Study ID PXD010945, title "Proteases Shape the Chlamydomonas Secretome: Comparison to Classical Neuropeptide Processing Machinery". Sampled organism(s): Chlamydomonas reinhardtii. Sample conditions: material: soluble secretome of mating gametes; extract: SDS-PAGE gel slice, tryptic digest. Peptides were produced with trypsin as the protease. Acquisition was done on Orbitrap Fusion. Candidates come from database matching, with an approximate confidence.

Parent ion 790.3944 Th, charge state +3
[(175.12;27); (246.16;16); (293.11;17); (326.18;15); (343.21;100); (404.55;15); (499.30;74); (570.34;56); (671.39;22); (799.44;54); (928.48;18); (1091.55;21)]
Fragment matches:
y1 175.12
y2 246.16
y3 343.21
y5 499.30
y6 570.34
y7 671.39
y8 799.44
y9 928.48
y10 1091.55
y3-17 326.18
int. YE 293.11
Peptide call: AFDEAGLLGLGYAYEQTAGVPAR
Certainty: good
Close rivals: none
Modified residues: none
Intensity explained: 97%
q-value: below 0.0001
Taxon: Chlamydomonas reinhardtii
Neutral mass: 2368.161 Da